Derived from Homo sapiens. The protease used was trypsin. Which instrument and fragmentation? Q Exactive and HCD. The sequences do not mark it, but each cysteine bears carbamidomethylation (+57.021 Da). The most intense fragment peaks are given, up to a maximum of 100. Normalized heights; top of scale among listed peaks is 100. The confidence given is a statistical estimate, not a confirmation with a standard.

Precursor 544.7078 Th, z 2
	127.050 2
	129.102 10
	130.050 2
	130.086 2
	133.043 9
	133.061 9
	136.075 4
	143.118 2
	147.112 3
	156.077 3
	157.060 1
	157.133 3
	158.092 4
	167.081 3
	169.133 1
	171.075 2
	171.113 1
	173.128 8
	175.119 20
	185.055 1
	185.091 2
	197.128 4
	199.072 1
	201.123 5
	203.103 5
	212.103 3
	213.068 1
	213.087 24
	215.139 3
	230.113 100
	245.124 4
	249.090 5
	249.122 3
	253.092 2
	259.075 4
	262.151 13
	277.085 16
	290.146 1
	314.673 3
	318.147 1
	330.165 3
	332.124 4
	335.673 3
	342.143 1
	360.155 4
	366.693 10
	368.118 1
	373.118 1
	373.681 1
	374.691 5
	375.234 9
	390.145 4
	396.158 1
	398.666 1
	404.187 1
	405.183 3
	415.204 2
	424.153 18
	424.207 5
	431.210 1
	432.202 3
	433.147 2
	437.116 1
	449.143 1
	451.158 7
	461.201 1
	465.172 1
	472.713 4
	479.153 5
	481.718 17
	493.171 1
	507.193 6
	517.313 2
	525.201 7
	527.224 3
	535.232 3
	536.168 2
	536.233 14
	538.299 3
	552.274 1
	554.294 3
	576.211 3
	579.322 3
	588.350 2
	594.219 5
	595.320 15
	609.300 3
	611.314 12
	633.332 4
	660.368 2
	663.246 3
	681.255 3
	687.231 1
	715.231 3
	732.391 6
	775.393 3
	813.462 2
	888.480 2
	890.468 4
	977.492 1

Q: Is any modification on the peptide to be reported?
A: Yes; oxidation on M1.

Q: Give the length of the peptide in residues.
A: It has 9 residues.

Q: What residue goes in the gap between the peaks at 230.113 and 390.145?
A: Gap of 160.032 observed, consistent with residue mass 160.031 for cysteine (C) with carbamidomethylation.

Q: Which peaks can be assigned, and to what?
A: [(133.043, "Imm-C(cam)"), (133.061, "y1"), (212.103, "y2-H2O"), (213.087, "y2-NH3"), (230.113, "y2"), (249.090, "a2"), (259.075, "b2-H2O"), (277.085, "b2"), (360.155, "b3-CH4SO"), (373.118, "y3-NH3"), (390.145, "y3"), (396.158, "a3"), (424.153, "b3"), (461.201, "b4-CH4SO"), (507.193, "b4-H2O"), (525.201, "b4"), (594.219, "b5-H2O"), (681.255, "b6-H2O")]

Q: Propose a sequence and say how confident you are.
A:
1. M(+15.99)EFTSSCPN 99%

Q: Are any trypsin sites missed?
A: No.

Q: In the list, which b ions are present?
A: b2, b3 and b4.

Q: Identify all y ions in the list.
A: y1, y2 and y3.

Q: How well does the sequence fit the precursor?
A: Compared with the calculated m/z (544.7048), the error amounts to +5.5 ppm.